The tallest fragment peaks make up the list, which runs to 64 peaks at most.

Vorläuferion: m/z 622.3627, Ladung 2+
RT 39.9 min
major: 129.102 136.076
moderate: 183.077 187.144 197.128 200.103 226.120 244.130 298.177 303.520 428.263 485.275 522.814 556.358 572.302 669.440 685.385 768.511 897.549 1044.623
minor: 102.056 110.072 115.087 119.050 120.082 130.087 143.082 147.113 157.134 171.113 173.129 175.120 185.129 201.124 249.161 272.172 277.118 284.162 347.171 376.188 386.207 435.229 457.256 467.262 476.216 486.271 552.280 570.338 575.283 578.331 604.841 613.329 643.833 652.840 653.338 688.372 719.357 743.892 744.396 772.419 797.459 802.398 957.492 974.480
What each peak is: immonium E 102.056, immonium F 120.082, y1 175.120, b2-17 183.077, b2 200.103, b3 347.171, internal FEV 376.188, y4 428.263, b8(2+) 457.256, b4 476.216, y9(2+) 522.814, y5 556.358, b5 575.283, y10-17(2+) 578.331, y6 669.440, b6 688.372, y7 768.511, y8 897.549, y9 1044.623
Candidate peptides:
* AQFEVIKPGVR | near certain, 99%
Mass error: +1.9 ppm | Bonds covered: 8 of 10 | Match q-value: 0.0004 | Source protein: D-3-phosphoglycerate dehydrogenase (serA, A0ABT6TF53) | Residues: 216-226 | Residues whose order the peaks leave open: A1-Q2, G9-V10

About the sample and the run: The analysed material came from Cohnella sp. Recorded for this sample: strain: 56 VKM B-36720; genome: JAZDQE000000000; material: culture supernatant (secretome); extract: in-gel tryptic digest. Digestion protease: trypsin. Spectra were recorded on Q Exactive HF using HCD fragmentation.